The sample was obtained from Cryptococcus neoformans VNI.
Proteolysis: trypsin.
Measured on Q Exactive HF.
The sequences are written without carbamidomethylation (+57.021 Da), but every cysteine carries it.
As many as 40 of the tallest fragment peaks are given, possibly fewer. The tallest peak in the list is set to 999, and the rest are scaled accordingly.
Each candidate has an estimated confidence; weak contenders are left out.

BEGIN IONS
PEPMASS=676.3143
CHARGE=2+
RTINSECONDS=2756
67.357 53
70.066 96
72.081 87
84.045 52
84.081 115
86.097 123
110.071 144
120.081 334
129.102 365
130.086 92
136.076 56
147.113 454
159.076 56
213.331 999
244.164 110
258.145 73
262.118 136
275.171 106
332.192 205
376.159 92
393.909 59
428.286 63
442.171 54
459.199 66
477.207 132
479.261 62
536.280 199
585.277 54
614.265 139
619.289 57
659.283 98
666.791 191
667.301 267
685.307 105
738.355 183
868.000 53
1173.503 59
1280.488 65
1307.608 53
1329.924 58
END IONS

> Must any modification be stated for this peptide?
Nope.

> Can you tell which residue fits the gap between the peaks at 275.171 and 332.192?
Gap 57.021: glycine (G), residue mass 57.021.

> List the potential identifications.
GGFNTHAMGFGQK - high

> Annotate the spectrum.
y1 147.113, y1-18 129.102, Imm-F 120.081, parent-18(2+) 667.301, y3 332.192, y5 536.280, y7 738.355, Imm-H 110.071, b6 614.265, b3 262.118, b5 477.207, Imm-K-17 84.081, y2 275.171, b7 685.307, y1-17 130.086, b4 376.159, y2-17 258.145, b5-18 459.199, y4 479.261, y11(2+) 619.289, Imm-Q-17 84.045

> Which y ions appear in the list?
y1, y2, y3, y4, y5, y7 and y11.